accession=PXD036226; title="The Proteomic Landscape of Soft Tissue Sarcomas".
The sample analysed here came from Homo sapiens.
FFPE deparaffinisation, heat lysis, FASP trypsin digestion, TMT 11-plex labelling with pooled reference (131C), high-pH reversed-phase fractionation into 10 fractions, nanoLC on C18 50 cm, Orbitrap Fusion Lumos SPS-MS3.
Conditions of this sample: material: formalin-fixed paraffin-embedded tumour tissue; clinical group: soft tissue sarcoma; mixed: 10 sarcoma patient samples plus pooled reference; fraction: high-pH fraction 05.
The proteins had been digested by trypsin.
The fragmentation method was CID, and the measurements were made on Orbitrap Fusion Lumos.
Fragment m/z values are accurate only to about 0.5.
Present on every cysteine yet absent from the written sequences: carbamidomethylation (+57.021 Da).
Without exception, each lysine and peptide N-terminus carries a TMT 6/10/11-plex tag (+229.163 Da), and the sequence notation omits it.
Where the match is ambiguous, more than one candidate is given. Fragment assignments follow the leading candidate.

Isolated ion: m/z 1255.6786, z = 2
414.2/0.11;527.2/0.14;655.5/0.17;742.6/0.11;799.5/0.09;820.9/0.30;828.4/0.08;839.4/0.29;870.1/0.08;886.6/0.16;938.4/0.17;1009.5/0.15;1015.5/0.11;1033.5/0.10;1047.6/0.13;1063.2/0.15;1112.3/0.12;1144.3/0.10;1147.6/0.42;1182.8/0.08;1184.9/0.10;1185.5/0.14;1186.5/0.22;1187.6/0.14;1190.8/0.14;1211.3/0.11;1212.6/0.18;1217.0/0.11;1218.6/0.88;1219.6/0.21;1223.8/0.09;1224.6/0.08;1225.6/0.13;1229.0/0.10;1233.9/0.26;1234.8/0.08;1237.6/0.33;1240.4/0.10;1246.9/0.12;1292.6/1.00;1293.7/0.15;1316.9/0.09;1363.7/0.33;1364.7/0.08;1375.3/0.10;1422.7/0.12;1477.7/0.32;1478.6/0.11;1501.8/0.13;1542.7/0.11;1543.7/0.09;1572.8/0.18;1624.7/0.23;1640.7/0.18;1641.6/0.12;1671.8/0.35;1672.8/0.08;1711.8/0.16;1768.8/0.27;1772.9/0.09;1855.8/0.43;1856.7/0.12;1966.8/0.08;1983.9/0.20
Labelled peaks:
- 839.4: y7
- 938.4: y8 +V
- 1009.5: y9 +A
- 1292.6: y11 +PW
- 1363.7: y12 +A
- 1477.7: y13 +N
- 1624.7: y14 +F
- 1711.8: y15 +S
- 1768.8: y16 +G
- 1855.8: y17 +S
- 1983.9: y18 +Q
- 414.2: b2 +AI
- 527.2: b3 +L
- 655.5: b4 +Q
- 799.5: b6 +SG
- 886.6: b7 +S
- 1033.5: b8 +F
- 1147.6: b9 +N
- 1218.6: b10 +A
- 1501.8: b12 +PW
- 1572.8: b13 +A
- 1671.8: b14 +V
- 1772.9: b15 +T
- 1015.5: b8-18
- 1246.9: precursor-18^2
- 1219.6: b10+i
- 1293.7: y11+i
- 1364.7: y12+i
- 1478.6: y13+i
- 1672.8: b14+i
- 1856.7: y17+i
Candidate sequences:
- AILQSGSFNAPWAVTSLYEAR: 99%
Mass error: +10.3 ppm
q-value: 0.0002
Species: Homo sapiens